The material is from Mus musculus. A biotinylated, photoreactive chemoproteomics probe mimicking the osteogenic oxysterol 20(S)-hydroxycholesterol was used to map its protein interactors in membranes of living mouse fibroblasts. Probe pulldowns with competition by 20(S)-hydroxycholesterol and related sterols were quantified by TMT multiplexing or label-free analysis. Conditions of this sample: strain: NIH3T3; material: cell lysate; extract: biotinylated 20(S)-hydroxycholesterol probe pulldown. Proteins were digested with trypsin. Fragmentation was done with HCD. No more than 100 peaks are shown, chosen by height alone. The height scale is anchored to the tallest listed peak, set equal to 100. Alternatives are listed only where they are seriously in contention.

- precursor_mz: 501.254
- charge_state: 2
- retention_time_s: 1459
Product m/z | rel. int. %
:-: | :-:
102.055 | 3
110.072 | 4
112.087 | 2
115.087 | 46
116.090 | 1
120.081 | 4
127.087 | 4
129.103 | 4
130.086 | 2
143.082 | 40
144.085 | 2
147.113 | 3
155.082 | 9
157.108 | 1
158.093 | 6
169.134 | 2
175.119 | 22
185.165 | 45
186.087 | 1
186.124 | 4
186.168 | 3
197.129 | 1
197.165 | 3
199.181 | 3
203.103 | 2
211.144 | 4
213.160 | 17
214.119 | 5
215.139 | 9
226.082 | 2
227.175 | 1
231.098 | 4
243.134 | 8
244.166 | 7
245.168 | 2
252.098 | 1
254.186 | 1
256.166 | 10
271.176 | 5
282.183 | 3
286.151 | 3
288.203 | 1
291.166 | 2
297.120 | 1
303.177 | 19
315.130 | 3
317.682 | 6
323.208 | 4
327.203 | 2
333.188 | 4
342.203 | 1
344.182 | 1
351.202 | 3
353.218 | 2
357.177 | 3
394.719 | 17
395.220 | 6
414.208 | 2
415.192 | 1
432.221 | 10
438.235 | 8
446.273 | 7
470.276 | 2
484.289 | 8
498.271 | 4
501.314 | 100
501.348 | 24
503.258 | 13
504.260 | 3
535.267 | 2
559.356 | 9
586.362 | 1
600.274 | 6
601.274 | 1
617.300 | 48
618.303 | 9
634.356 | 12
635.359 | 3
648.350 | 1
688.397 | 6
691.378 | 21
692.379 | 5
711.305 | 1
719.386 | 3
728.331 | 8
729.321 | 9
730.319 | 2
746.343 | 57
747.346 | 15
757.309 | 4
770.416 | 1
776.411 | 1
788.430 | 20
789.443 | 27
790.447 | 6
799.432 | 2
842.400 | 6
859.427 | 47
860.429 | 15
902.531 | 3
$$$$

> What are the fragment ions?
175.119 [y1 +R], 303.177 [y3 +GA], 432.221 [y4 +E], 503.258 [y5 +A], 617.300 [y6 +N], 746.343 [y7 +E], 859.427 [y8 +L], 143.082 [b1 +(+43.01)-V], 256.166 [b2 +L], 157.108 [y1-H2O], 158.093 [y1-NH3], 286.151 [y3-NH3], 414.208 [y4-H2O], 415.192 [y4-NH3], 600.274 [y6-NH3], 728.331 [y7-H2O], 729.321 [y7-NH3], 842.400 [y8-NH3], 115.087 [a1], 186.087 [int(NA)], 215.139 [int(LE-CO)], 243.134 [int(LE)], 297.120 [int(ENA-H2O)], 315.130 [int(ENA)], 357.177 [int(LEN)], 102.055 [imm. E], 112.087 [imm. R-NH3], 116.090 [a1 13C], 144.085 [b1 13C], 504.260 [y5 13C], 601.274 [y6-NH3 13C], 618.303 [y6 13C], 730.319 [y7-NH3 13C], 747.346 [y7 13C], 860.429 [y8 13C]

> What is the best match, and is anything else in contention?
1) (+43.01)-VLENAEGAR | 85%
2) something unlisted | 15%

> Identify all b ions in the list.
b1 and b2.